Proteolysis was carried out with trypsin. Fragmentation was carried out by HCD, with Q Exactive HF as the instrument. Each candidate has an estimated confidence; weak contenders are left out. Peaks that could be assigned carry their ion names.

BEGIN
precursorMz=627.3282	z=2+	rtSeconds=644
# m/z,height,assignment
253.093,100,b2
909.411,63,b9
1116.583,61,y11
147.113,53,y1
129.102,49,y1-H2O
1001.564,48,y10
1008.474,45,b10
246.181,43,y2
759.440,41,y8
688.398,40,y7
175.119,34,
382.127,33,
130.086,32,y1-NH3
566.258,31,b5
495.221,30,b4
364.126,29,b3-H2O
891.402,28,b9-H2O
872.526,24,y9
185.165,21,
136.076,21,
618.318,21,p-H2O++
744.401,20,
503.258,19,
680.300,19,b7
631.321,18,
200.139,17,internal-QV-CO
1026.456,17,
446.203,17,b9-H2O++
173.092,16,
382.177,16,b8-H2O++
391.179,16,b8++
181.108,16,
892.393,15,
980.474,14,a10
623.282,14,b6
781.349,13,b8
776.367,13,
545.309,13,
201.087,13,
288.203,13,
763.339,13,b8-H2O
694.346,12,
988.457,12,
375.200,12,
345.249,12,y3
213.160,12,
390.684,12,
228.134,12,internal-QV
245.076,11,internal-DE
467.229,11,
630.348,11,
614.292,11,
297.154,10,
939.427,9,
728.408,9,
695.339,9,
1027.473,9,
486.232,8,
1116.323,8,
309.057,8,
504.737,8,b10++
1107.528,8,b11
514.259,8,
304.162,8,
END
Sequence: HDELAGGTQVVK
Confidence: firm, 99%
Formula: C53H88N16O19 | Precursor error: +0.5 ppm | Share of listed intensity explained: 67% | Cleavages seen: 11 of 11 | Residues whose order the peaks leave open: none